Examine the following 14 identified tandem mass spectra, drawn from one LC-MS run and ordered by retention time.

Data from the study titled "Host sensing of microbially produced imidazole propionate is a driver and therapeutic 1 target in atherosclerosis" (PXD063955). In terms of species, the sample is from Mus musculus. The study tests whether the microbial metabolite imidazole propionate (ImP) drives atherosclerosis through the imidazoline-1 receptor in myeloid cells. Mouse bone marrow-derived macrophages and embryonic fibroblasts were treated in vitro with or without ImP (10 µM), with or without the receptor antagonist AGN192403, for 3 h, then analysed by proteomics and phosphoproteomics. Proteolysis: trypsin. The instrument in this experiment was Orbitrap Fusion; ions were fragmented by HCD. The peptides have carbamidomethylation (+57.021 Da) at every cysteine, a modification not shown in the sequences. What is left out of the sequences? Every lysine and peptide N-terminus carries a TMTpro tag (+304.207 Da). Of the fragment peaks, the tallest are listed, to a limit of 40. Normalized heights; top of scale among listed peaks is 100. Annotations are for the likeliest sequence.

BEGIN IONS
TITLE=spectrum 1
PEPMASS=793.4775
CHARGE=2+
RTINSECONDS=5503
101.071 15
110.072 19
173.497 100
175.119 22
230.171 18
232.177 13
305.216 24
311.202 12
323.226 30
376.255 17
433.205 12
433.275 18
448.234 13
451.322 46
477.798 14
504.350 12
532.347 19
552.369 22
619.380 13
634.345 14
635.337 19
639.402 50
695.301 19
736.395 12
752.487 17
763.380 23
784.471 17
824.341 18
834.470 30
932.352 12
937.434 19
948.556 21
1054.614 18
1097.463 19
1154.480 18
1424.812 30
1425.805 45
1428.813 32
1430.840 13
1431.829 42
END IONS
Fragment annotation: y_1 (451.322), y_2 (552.369), y_3 (639.402), y_4 (752.487), y_7 (1054.614), b_1 (376.255), b_2 (433.275), b_3 (532.347), b_4 (619.380), b_6 (834.470), a_3 (504.350), precursor-H2O++ (784.471), whole tag (305.216)
Potential peptides:
  AGVSTNISTK	secure, 99%
Monoisotopic mass: 1584.9332 Da
Share of listed intensity explained: 33%
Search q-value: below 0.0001
Protein match: Nuclear pore complex protein Nup98-Nup96 (Nup98, Q6PFD9)
Order taken from the database: T5-N6

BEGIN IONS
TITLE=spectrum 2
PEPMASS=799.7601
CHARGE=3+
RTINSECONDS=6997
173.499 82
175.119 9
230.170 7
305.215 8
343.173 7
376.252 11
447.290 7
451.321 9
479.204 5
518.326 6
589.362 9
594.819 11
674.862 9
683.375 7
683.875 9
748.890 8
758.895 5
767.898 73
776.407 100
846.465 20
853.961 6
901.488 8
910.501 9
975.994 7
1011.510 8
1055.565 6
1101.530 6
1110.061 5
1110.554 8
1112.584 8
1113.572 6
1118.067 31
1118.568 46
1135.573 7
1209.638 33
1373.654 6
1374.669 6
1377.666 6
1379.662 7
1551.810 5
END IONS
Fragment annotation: y_1 (175.119), y_4 (479.204), y_8 (901.488), y_10 (1055.565), y_11 (1112.584), y_12 (1209.638), y_13++ (683.375), y_15 (1551.810), y_15++ (776.407), y_20++ (975.994), y_21++ (1011.510), b_1 (376.252), b_2 (447.290), b_3 (518.326), b_4 (589.362), b_7 (846.465), b_10++ (594.819), b_14++ (748.890), b_16++ (853.961), b_17++ (910.501), y_13-NH3++ (674.862), y_15-NH3++ (767.898), internal GER (343.173), whole tag (305.215), y_13++ 13C (683.875)
Potential peptides:
  AAAAAADGERPGPGPLLVGCSR	secure, 99%
Monoisotopic mass: 2396.2555 Da
Share of listed intensity explained: 62%
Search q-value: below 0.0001
Protein match: FMR1 autosomal homolog 2 (Fxr2, A0A991EKZ2)
Order taken from the database: A5-D7, G8-E9, P13-G14, P15-L16, G19-S21

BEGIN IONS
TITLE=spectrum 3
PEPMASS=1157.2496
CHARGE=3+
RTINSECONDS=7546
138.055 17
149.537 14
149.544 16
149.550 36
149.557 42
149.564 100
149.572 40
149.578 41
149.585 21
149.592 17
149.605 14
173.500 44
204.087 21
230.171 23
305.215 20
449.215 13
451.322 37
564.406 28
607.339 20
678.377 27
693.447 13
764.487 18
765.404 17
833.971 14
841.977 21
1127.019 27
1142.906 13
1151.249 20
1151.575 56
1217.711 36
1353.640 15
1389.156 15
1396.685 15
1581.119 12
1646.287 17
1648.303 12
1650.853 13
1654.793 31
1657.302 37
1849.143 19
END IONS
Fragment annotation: y_1 (451.322), y_2 (564.406), y_3 (693.447), y_4 (764.487), y_8 (1217.711), y_12++ (841.977), y_23++ (1396.685), b_3 (607.339), b_4 (678.377), b_5 (765.404), b_19++ (1127.019), b_23++ (1353.640), b_24++ (1389.156), precursor-H2O+++ (1151.249), precursor-NH3+++ (1151.575), whole tag (305.215)
Potential peptides:
  SSQASGMSEQASATCPPRDPEQVAELK	probable, 90%
Monoisotopic mass: 3468.7110 Da
Share of listed intensity explained: 38%
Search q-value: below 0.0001
Protein match: General vesicular transport factor p115 (Uso1, Q9Z1Z0)
Order taken from the database: S1-Q3, G6-C15, P16-D19, P20-V23

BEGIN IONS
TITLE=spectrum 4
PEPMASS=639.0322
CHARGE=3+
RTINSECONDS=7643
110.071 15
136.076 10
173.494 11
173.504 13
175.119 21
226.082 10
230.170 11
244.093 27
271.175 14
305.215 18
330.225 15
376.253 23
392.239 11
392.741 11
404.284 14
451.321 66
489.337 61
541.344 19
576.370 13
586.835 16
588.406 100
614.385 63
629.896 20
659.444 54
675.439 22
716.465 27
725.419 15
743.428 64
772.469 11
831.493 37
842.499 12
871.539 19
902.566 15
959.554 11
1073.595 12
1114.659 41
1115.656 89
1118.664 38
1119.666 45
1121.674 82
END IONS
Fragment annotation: y_1 (451.321), y_2 (614.385), y_3 (743.428), y_4 (842.499), b_1 (376.253), b_2 (489.337), b_3 (588.406), b_4 (659.444), b_5 (716.465), b_6 (831.493), b_7 (959.554), b_8 (1073.595), y_3-H2O (725.419), internal DQ (244.093), imm(Y) (136.076), whole tag (305.215)
Potential peptides:
  AIVAGDQNVEYK	secure, 99%
Monoisotopic mass: 1914.0708 Da
Share of listed intensity explained: 51%
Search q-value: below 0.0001
Protein match: Four and a half LIM domains protein 1 (Fhl1, P97447)
Order taken from the database: none

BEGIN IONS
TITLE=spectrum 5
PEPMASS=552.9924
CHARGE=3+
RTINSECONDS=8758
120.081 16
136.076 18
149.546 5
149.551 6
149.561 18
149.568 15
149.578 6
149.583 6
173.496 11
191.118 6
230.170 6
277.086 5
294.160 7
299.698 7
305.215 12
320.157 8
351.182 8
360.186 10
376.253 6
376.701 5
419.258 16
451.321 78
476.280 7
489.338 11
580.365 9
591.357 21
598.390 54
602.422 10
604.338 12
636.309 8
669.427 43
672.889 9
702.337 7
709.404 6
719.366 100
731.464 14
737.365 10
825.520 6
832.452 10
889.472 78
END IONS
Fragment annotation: y_1 (451.321), y_2 (598.390), y_2++ (299.698), y_3 (669.427), y_5 (825.520), b_1 (419.258), b_2 (476.280), b_3 (604.338), b_4 (719.366), b_5 (832.452), b_6 (889.472), b_4-NH3 (702.337), imm(F) (120.081), whole tag (305.215)
Potential peptides:
  NGQDLGVAFK	secure, 99%
Monoisotopic mass: 1655.9492 Da
Share of listed intensity explained: 65%
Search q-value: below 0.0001
Protein match: Heterogeneous nuclear ribonucleoprotein U (Hnrnpu, Q8VEK3)
Order taken from the database: none

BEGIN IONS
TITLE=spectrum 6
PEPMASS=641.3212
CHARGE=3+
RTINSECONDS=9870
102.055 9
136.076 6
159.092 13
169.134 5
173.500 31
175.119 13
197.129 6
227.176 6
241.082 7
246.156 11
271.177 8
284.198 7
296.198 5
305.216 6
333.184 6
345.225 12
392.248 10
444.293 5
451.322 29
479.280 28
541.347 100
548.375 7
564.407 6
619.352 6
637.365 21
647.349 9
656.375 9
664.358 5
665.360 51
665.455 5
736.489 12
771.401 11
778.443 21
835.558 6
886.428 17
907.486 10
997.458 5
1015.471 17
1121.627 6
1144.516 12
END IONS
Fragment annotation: y_1 (175.119), y_2 (246.156), y_3 (345.225), y_4 (444.293), y_5 (541.347), y_5++ (271.177), y_6 (656.375), y_7 (771.401), y_8 (886.428), y_9 (1015.471), y_10 (1144.516), b_1 (392.248), b_2 (479.280), b_3 (665.360), b_4 (778.443), b_5 (907.486), y_9-H2O (997.458), b_3-H2O (647.349), a_3 (637.365), internal PV-CO (169.134), internal PV (197.129), internal PVV (296.198), imm(E) (102.055), imm(W) (159.092), whole tag (305.216)
Potential peptides:
  SSWLEEDDDPVVAR	secure, 99%
Monoisotopic mass: 1920.9390 Da
Share of listed intensity explained: 74%
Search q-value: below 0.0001
Protein match: Prolyl 4-hydroxylase subunit alpha-2 (P4ha2, Q60716)
Order taken from the database: none

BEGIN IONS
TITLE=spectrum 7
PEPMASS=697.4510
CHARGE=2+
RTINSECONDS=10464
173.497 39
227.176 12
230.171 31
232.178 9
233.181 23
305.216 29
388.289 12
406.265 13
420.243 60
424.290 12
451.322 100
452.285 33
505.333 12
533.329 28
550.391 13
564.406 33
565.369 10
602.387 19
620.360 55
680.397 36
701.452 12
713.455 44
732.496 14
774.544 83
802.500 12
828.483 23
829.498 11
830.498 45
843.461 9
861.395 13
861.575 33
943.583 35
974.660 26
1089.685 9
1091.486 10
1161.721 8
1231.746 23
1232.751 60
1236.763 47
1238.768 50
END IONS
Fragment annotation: y_1 (451.322), y_2 (564.406), y_4 (774.544), y_5 (861.575), y_6 (974.660), b_1 (420.243), b_2 (533.329), b_3 (620.360), b_5 (830.498), b_6 (943.583), a_2 (505.333), a_5 (802.500), internal LL (227.176), whole tag (305.216)
Potential peptides:
  DISPLLK	probable, 95%
Monoisotopic mass: 1392.8837 Da
Share of listed intensity explained: 49%
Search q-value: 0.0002
Order taken from the database: P4-L5

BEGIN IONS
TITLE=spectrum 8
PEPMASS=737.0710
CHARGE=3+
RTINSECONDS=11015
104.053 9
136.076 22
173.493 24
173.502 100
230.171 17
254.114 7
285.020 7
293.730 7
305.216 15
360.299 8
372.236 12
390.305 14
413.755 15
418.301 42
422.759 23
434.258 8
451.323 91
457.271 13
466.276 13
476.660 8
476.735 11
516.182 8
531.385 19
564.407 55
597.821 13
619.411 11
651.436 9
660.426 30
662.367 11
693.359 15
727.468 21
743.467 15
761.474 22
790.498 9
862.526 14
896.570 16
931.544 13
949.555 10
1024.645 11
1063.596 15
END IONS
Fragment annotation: y_1 (451.323), y_2 (564.407), y_3 (727.468), b_1 (418.301), b_2 (531.385), b_3 (660.426), b_4 (761.474), b_5 (862.526), b_6 (949.555), b_7 (1063.596), b_4-H2O (743.467), b_6-H2O (931.544), a_1 (390.305), imm(M) (104.053), imm(Y) (136.076), whole tag (305.216)
Potential peptides:
  LIETTSNMNSSYIK	secure, 99%
Monoisotopic mass: 2208.1957 Da
Share of listed intensity explained: 52%
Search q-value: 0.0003
Protein match: Transcriptional regulator ATRX (Atrx, Q61687)
Order taken from the database: M8-S11

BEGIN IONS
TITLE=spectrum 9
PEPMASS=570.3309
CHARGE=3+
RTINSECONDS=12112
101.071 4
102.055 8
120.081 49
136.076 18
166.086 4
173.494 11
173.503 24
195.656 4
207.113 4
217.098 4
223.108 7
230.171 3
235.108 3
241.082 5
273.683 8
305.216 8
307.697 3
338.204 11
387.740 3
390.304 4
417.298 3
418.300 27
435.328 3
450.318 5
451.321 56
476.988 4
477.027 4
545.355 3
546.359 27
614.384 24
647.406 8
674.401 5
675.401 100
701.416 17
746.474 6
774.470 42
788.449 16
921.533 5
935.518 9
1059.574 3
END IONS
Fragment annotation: y_1 (451.321), y_2 (614.384), y_2++ (307.697), y_3 (701.416), y_4 (788.449), y_5 (935.518), b_1 (418.300), b_2 (546.359), b_3 (675.401), b_4 (774.470), b_5 (921.533), a_1 (390.304), a_3 (647.406), a_4 (746.474), internal FS-CO (207.113), internal FS-H2O (217.098), internal FS (235.108), imm(Q) (101.071), imm(E) (102.055), imm(F) (120.081), imm(Y) (136.076), whole tag (305.216)
Potential peptides:
  IQEVFSSYK	secure, 99%
Monoisotopic mass: 1707.9693 Da
Share of listed intensity explained: 80%
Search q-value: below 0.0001
Protein match: Protein farnesyltransferase subunit beta (Fntb, Q8K2I1)
Order taken from the database: none

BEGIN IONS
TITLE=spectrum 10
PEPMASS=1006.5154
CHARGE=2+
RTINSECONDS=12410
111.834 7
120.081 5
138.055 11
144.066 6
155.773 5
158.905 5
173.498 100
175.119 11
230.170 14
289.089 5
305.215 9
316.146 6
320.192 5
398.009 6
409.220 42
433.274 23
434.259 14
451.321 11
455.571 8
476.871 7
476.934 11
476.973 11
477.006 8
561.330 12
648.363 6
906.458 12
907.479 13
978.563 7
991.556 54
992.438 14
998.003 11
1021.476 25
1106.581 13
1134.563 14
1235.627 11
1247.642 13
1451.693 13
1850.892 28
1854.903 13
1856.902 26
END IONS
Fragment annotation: y_1 (175.119), y_3 (409.220), y_8 (991.556), y_9 (1106.581), y_10 (1235.627), y_12 (1451.693), b_1 (433.274), b_2 (561.330), b_3 (648.363), b_5 (906.458), b_6 (1021.476), b_7 (1134.563), b_8 (1247.642), precursor-NH3++ (998.003), imm(F) (120.081), whole tag (305.215)
Potential peptides:
  QQSEEDLLLQDFSR	secure, 99%
Monoisotopic mass: 2011.0183 Da
Share of listed intensity explained: 45%
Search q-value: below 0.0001
Protein match: Translocon-associated protein subunit gamma (Ssr3, Q9DCF9)
Order taken from the database: L9-D11, F12-S13

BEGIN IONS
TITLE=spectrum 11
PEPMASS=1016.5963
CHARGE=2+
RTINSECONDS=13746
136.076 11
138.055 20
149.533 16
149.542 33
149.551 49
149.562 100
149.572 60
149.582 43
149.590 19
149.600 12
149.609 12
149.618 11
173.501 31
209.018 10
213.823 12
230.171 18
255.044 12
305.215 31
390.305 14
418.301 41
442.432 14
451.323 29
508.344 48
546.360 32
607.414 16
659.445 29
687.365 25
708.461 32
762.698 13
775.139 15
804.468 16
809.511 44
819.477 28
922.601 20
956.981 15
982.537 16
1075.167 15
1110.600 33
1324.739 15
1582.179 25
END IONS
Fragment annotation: y_1 (451.323), y_2 (508.344), y_3 (607.414), y_4 (708.461), y_5 (809.511), y_6 (922.601), b_1 (418.301), b_2 (546.360), b_3 (659.445), b_4 (819.477), b_5 (982.537), b_6 (1110.600), b_8 (1324.739), a_1 (390.305), imm(Y) (136.076), whole tag (305.215)
Potential peptides:
  LQLCYQLTTVGK	secure, 99%
Monoisotopic mass: 2031.1684 Da
Share of listed intensity explained: 43%
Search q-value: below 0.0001
Protein match: Coatomer subunit alpha (Copa, Q8CIE6)
Order taken from the database: none

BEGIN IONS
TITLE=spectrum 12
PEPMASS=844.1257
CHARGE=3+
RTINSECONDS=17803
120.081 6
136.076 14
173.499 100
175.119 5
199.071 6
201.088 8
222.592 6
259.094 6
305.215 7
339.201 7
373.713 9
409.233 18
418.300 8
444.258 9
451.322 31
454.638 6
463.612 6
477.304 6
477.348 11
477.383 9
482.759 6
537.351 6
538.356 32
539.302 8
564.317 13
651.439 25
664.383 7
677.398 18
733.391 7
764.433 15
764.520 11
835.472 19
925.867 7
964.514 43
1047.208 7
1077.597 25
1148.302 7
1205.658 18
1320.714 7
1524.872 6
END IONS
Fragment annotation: y_1 (451.322), y_2 (538.356), y_3 (651.439), y_4 (764.520), b_2 (564.317), b_3 (677.398), b_4 (764.433), b_5 (835.472), b_6 (964.514), b_7 (1077.597), b_8 (1205.658), internal AE (201.088), internal EE (259.094), whole tag (305.215)
Potential peptides:
  MQLSAELQSDTEEILSK	secure, 99%
Monoisotopic mass: 2529.3493 Da
Share of listed intensity explained: 48%
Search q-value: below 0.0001
Protein match: U5 small nuclear ribonucleoprotein 200 kDa helicase (Snrnp200, Q6P4T2)
Order taken from the database: M1-Q2, S9-E13

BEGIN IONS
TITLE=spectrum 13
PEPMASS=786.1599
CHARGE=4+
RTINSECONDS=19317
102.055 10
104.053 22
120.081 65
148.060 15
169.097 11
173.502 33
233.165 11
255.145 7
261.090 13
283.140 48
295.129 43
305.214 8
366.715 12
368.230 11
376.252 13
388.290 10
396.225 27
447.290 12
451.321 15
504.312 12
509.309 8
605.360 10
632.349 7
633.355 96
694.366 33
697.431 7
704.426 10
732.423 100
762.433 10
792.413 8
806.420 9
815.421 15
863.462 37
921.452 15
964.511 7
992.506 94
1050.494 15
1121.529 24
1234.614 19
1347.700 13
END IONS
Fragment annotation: y_1 (148.060), y_2 (295.129), b_1 (376.252), b_2 (447.290), b_3 (504.312), b_4 (633.355), b_5 (732.423), b_6 (863.462), b_7 (992.506), a_4 (605.360), a_5 (704.426), a_7 (964.511), internal PA (169.097), internal ME (261.090), internal PAN (283.140), internal PANL (396.225), internal PANLL (509.309), internal AEEK (762.433), internal KDED (792.413), internal EEKD (806.420), imm(E) (102.055), imm(M) (104.053), imm(F) (120.081), whole tag (305.214)
Potential peptides:
  AAGEVMEPANLLAEEKDEDLLFE	probable, 90%
Monoisotopic mass: 3140.6084 Da
Share of listed intensity explained: 74%
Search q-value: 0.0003
Protein match: V-type proton ATPase subunit D (Atp6v1d, P57746)
Order taken from the database: P8-L21

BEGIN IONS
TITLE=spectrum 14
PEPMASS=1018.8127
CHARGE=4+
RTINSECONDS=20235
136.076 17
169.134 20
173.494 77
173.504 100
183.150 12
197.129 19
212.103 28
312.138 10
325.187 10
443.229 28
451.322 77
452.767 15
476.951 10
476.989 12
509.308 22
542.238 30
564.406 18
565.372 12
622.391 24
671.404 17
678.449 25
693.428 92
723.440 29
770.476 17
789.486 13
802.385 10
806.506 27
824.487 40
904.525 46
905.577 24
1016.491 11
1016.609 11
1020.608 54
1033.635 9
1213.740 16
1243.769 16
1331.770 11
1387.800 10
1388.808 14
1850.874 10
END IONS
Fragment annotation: y_1 (451.322), y_2 (564.406), y_3 (678.449), y_4 (806.506), y_5 (905.577), y_6 (1033.635), y_8 (1243.769), b_2 (565.372), b_3 (622.391), b_4 (693.428), b_6 (904.525), b_9 (1213.740), y_4-NH3 (789.486), y_6-NH3 (1016.609), internal PV-CO (169.134), internal PV (197.129), internal PN (212.103), internal PNL (325.187), imm(Y) (136.076)
Potential peptides:
  FLGAPNLPVYTVDCSSSGTSILTGSPIQVQNIK	probable, 90%
Monoisotopic mass: 4071.1848 Da
Share of listed intensity explained: 48%
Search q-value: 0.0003
Protein match: Structural maintenance of chromosomes flexible hinge domain-containing protein 1 (Smchd1, Q6P5D8)
Order taken from the database: F1-L2, P5-N6, L7-V9, Y10-S25, P26-I27